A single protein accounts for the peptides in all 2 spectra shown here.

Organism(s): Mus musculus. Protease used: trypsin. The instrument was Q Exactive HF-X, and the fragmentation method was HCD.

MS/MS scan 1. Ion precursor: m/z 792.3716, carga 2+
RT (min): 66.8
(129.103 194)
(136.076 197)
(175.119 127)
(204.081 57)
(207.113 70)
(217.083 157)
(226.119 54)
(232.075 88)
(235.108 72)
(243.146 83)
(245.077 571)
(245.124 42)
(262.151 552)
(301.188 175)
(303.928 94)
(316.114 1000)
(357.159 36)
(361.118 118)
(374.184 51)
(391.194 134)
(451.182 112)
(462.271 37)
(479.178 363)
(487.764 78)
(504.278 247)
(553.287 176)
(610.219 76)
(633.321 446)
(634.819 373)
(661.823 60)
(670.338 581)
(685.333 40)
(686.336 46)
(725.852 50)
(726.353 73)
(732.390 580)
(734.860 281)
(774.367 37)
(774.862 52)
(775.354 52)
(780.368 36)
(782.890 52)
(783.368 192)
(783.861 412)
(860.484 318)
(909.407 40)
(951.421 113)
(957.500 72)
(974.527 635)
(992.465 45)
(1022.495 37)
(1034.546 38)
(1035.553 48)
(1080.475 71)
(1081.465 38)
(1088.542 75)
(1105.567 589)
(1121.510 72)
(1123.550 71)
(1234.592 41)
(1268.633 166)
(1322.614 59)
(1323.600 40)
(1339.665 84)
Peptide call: DEAYMNKVELESR (0.99)
Peak annotations:
136.076,imm. Y
175.119,y1
207.113,int AY-CO
217.083,a2
235.108,int AY
243.146,int NK
245.077,b2
245.124,y2-NH3
262.151,y2
316.114,b3
374.184,int MNK
391.194,y3
451.182,a4
479.178,b4
487.764,y8^2
504.278,y4
553.287,y9^2
610.219,b5
633.321,y5
634.819,y10^2
661.823,y11-NH3^2
670.338,y11^2
725.852,y12-H2O^2
726.353,y12-NH3^2
732.390,y6
734.860,y12^2
783.368,parent-H2O^2
783.861,parent-NH3^2
860.484,y7
951.421,b8
957.500,y8-NH3
974.527,y8
1080.475,b9
1088.542,y9-NH3
1105.567,y9
1268.633,y10
1339.665,y11

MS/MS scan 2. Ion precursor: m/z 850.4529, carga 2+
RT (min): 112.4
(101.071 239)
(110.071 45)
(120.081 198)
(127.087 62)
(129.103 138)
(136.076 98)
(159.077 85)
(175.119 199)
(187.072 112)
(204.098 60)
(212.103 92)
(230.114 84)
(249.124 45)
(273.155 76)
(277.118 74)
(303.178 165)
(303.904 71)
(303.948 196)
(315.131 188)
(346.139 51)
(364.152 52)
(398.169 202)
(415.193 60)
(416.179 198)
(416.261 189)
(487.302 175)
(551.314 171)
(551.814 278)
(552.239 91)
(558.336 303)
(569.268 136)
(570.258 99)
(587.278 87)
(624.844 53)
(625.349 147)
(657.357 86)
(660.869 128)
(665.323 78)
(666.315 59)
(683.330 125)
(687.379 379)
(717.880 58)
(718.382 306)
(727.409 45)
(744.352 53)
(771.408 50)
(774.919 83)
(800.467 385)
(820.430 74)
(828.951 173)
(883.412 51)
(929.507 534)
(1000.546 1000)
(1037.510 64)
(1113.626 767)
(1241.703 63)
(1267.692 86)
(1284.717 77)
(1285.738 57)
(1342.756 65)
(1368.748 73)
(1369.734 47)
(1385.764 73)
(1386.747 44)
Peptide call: DAQTK(carb)LAELEAALQR (0.90)
Peak annotations:
101.071,imm. Q
159.077,a2
175.119,y1
187.072,b2
212.103,int QT-H2O
230.114,int QT
273.155,int TK(carb)
303.178,y2
315.131,b3
398.169,b4-H2O
416.179,b4
416.261,y3
487.302,y4
558.336,y5
569.268,b5-H2O
570.258,b5-NH3
587.278,b5
683.330,b6-NH3
687.379,y6
771.408,b7
800.467,y7
883.412,b8-NH3
929.507,y8
1000.546,y9
1113.626,y10
1267.692,y11-NH3
1284.717,y11
1368.748,y12-NH3
1385.764,y12

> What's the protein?
Keratin, type II cytoskeletal 8 (Krt8, P11679).

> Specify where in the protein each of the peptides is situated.
DEAYMNKVELESR (207-219), DAQTKLAELEAALQR (354-368).

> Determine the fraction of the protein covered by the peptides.
The peptides cover 28 of the 490 residues, i.e. 6%.